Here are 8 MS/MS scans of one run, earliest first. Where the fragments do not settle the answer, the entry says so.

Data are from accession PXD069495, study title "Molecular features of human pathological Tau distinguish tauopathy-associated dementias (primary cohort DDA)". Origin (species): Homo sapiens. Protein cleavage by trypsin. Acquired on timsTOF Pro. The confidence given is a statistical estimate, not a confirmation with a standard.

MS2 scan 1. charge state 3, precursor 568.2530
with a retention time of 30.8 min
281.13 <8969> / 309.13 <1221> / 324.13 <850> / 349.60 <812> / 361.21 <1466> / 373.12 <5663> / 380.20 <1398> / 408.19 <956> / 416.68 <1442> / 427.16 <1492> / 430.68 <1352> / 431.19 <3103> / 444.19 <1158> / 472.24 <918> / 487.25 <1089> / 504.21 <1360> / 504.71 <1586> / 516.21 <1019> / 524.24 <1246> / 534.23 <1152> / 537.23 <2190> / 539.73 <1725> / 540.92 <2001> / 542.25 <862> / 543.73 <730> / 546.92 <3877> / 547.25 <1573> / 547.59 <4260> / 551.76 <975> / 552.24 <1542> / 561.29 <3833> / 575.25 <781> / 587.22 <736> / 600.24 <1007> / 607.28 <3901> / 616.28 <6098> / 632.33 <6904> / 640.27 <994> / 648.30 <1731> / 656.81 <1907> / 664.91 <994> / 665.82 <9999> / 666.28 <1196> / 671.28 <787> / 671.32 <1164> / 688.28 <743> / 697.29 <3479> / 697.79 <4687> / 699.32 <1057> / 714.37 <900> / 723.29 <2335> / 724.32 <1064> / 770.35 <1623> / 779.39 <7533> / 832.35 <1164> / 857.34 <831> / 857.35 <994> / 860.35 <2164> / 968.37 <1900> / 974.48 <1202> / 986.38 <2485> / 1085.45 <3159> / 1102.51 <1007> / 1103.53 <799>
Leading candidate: GN[Ammonia-loss]AM[Oxidation]VEEGHFAAEDVK (70%)
Observed mass: 1701.737 Da
Annotated peaks: 324.13 int. EGH, 361.21 y3, 373.12 b4, 408.19 b5-CH4SO, 472.24 y4-H2O, 487.25 y9++, 537.23 b6-CH4SO, 546.92 precursor-CH4SO+++, 551.76 y10++, 561.29 y5, 607.28 y11-H2O++, 616.28 y11++, 632.33 y6, 656.81 y12-H2O++, 665.82 y12++, 666.28 b7-CH4SO, 723.29 b8-CH4SO, 779.39 y7, 860.35 b9-CH4SO, 1102.51 y10

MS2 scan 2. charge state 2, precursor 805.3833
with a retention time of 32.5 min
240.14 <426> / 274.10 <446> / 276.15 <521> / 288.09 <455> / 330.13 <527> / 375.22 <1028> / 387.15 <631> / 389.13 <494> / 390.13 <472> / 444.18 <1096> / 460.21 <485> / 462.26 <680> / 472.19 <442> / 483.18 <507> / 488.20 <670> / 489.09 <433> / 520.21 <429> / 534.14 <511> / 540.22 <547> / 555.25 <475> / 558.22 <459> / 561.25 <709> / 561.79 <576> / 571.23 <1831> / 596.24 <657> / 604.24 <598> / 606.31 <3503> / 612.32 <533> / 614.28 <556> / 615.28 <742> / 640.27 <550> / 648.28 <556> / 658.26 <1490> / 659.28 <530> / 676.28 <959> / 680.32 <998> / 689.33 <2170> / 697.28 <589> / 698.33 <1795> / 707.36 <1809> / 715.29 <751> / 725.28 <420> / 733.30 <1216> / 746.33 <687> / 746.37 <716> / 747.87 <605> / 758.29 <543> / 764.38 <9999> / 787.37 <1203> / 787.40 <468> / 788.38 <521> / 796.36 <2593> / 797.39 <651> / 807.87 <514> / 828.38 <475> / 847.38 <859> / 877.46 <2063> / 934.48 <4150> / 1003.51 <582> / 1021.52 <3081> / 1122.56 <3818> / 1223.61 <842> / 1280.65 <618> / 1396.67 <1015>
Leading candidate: DVN[Deamidated]GTTSGIGTGSSVEK (98%)
Calculated monoisotopic mass: 1608.7479 Da
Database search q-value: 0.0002
Taxon: Homo sapiens
Observed mass: 1608.752 Da
Order not fixed by the main ion series: G12-S13, E16-K17
Annotated peaks: 274.10 int. N[Deamidated]GT, 276.15 y2, 330.13 b3, 375.22 y3, 387.15 b4, 460.21 a5, 462.26 y4, 488.20 b5, 561.79 y12++, 571.23 b6-H2O, 606.31 y6, 612.32 y13++, 648.28 a7, 658.26 b7-H2O, 676.28 b7, 689.33 y15-H2O++, 698.33 y15++, 707.36 y7, 715.29 b8-H2O, 733.30 b8, 746.37 y8-H2O, 747.87 y16++, 764.38 y8, 796.36 precursor-H2O++, 828.38 b9-H2O, 877.46 y9, 934.48 y10, 1003.51 y11-H2O, 1021.52 y11, 1122.56 y12, 1223.61 y13, 1280.65 y14

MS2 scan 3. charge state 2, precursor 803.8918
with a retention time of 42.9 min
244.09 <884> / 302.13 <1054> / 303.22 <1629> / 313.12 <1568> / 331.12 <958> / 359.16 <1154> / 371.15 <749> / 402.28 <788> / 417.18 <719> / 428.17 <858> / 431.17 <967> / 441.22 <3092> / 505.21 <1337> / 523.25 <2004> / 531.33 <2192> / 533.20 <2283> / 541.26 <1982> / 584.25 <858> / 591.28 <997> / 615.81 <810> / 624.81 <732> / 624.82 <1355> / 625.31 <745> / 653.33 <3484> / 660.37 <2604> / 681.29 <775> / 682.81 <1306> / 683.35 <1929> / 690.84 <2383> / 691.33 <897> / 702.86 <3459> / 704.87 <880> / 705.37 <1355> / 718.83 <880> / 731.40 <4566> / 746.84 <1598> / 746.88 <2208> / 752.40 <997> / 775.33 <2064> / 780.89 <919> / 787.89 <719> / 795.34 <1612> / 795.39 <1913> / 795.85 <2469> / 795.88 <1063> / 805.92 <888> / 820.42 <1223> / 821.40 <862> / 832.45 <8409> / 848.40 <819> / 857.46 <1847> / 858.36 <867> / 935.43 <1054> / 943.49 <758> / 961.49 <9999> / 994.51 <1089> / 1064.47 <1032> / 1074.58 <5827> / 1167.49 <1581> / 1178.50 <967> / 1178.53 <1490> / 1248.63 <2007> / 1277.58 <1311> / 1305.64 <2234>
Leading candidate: DSVGC[Propionamide]LETAEEVKR (99%)
Calculated monoisotopic mass: 1605.7668 Da
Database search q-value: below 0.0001
Taxon: Homo sapiens
Observed mass: 1605.769 Da
Order not fixed by the main ion series: D1-S2, K13-R14
Annotated peaks: 302.13 b3, 303.22 y2, 359.16 b4, 402.28 y3, 417.18 int. C[Propionamide]LE, 505.21 a5, 531.33 y4, 533.20 b5, 615.81 y10-H2O++, 624.82 y10++, 653.33 y11++, 660.37 y5, 702.86 y12++, 731.40 y6, 775.33 b7, 795.39 precursor-NH3++, 832.45 y7, 858.36 b8-H2O, 943.49 y8-H2O, 961.49 y8, 1074.58 y9, 1248.63 y10, 1305.64 y11

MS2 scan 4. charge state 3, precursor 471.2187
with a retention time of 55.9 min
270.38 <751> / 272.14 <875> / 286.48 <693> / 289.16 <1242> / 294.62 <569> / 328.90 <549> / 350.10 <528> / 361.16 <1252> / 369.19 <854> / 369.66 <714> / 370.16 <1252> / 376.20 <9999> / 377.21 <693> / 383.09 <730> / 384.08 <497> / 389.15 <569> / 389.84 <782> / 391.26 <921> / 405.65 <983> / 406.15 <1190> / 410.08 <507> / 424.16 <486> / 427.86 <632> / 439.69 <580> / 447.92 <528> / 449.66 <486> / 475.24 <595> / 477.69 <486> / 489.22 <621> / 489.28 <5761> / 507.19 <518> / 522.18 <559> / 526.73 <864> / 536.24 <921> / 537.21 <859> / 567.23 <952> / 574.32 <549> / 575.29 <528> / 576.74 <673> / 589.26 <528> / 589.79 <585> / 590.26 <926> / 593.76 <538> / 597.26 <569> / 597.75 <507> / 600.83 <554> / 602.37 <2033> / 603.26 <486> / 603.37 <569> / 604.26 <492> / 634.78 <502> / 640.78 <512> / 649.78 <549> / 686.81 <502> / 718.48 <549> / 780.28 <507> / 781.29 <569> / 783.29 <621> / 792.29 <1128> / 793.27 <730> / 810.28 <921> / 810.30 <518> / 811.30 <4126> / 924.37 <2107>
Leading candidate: LSLAQEDLISNR, carrying an iron(III) ion in place of three protons (+52.911 Da) at an undetermined site (40%)
Observed mass: 1410.634 Da
Annotated peaks: 272.14 y2-NH3, 289.16 y2, 376.20 y3, 489.28 y4, 597.26 y10-H2O++, 597.75 y10-NH3++, 602.37 y5, 640.78 y11-H2O++, 649.78 y11++, 792.29 b7-H2O, 793.27 b7-NH3, 810.28 b7

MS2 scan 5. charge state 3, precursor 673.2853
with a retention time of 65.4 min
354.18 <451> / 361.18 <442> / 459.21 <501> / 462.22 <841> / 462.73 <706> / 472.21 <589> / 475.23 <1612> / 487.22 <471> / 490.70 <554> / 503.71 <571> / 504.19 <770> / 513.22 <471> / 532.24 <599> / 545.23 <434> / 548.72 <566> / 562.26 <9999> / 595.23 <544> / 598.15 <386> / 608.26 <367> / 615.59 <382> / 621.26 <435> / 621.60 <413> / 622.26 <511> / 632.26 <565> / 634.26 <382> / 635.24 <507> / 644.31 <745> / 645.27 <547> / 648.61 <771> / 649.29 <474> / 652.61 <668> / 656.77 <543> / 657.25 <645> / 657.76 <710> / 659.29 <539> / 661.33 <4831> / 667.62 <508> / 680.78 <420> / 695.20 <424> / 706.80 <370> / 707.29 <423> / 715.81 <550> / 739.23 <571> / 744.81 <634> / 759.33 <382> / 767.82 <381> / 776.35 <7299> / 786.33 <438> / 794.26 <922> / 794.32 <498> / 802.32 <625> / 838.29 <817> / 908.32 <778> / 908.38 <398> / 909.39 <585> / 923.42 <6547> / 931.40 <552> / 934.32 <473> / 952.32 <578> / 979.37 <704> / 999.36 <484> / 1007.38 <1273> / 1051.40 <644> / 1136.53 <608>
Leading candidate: no confident match
Observed mass: 2016.834 Da

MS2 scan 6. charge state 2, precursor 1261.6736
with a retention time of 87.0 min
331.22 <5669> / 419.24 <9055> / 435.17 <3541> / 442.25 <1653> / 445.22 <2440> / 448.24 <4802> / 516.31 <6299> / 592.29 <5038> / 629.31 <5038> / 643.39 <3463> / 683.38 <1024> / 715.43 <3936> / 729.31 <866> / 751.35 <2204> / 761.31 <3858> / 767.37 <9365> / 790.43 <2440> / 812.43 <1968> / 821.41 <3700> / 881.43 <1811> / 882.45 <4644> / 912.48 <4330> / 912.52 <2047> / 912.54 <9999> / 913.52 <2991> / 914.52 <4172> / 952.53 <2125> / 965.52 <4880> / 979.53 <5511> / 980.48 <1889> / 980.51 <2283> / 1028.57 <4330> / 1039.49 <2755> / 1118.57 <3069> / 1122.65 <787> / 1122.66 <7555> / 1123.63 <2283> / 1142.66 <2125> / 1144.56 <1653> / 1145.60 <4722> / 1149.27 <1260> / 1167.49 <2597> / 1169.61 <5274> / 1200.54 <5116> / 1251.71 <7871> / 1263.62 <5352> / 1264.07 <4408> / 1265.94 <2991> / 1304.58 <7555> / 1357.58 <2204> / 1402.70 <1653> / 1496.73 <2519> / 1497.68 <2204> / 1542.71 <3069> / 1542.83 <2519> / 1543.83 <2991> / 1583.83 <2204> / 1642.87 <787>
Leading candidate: LAQQYYLVYQ[Deamidated]EPIPTAQLVQR (50%); or LAQQYYLVYQEPIPTAQLVQR isolated at M+1 (15%); or LAQQ[Deamidated]YYLVYQEPIPTAQLVQR (10%)
Observed mass: 2521.333 Da
Annotated peaks (first sequence): 643.39 y5, 767.37 b6, 912.52 y8, 979.53 b8, 1122.66 y10, 1169.61 y19++, 1251.71 y11, 1543.83 y13, 1642.87 y14

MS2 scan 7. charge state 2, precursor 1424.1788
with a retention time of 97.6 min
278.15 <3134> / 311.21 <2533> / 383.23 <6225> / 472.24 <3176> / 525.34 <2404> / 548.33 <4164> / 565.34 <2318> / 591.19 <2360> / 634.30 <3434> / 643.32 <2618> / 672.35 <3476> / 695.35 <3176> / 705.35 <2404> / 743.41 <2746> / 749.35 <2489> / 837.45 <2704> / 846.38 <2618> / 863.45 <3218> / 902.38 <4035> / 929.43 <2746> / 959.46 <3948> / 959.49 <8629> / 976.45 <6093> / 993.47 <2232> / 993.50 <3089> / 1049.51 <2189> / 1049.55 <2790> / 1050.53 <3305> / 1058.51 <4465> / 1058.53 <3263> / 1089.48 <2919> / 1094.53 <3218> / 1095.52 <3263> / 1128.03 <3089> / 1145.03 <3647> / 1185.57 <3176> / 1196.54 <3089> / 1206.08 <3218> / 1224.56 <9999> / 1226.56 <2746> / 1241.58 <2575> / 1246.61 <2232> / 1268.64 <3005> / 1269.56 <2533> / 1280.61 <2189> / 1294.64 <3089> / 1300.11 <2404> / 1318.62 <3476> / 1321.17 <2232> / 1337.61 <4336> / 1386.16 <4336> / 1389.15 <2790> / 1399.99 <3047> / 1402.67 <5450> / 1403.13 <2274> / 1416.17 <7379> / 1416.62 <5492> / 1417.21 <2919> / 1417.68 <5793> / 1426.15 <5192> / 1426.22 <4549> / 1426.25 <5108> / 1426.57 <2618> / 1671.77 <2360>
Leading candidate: LVTSPC[Propionamide]C[Propionamide]IVTSTYGWTAN[Deamidated]MERIMK (35%)
Observed mass: 2846.343 Da
Annotated peaks: 278.15 y2, 383.23 b4-H2O, 672.35 b6, 846.38 b7, 959.46 b8, 976.45 y8-NH3, 993.50 y8, 1058.53 b9, 1094.53 y9, 1246.61 b11, 1280.61 y10, 1671.77 y14-NH3

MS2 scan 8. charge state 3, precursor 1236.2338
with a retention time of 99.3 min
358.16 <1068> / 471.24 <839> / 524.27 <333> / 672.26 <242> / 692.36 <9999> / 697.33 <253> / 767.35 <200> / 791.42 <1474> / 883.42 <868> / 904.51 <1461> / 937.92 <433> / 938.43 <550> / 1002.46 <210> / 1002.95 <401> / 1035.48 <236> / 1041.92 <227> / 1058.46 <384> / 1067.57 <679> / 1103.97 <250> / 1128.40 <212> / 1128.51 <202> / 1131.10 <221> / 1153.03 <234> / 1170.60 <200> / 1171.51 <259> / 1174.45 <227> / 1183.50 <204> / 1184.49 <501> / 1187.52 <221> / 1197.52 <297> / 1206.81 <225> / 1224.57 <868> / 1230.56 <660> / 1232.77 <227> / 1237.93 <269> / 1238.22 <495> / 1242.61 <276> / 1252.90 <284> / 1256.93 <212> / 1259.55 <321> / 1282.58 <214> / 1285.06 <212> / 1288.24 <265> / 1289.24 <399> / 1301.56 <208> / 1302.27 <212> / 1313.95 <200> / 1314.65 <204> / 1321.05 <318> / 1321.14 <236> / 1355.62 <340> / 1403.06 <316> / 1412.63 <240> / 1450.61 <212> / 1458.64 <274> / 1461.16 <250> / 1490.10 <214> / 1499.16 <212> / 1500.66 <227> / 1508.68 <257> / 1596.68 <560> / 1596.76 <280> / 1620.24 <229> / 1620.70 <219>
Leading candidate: VEELPEWNFDGSSTLQSEGSNSDMYLVPAAMFR (90%)
Calculated monoisotopic mass: 3705.6603 Da
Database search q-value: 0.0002
Taxon: Homo sapiens
Observed mass: 3705.680 Da
Order not fixed by the main ion series: V1-E3, P5-E6, F9-D10, G11-Q16, S17-M24, P28-A29, A30-R33
Annotated peaks: 358.16 b3, 471.24 b4, 524.27 y4, 692.36 y6, 697.33 b6, 791.42 y7, 883.42 b7, 904.51 y8, 937.92 y17++, 1067.57 y9, 1187.52 y22-NH3++, 1224.57 y23++, 1230.56 precursor-NH3+++, 1259.55 b10, 1355.62 y25++, 1412.63 y26++